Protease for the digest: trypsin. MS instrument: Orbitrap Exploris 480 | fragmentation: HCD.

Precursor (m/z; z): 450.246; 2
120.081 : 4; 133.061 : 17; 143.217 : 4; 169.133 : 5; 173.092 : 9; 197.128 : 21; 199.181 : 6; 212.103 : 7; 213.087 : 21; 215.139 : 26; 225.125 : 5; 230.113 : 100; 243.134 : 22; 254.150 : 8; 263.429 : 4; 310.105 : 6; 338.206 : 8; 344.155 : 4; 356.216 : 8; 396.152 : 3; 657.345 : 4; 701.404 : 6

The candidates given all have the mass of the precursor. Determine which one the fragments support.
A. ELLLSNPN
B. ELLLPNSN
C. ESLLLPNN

Answer: A (ELLLSNPN).

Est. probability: 99%
Ions assigned:
133.061 → y1
212.103 → y2-H2O
213.087 → y2-NH3
215.139 → a2
225.125 → b2-H2O
230.113 → y2
243.134 → b2
338.206 → b3-H2O
344.155 → y3
356.216 → b3
657.345 → y6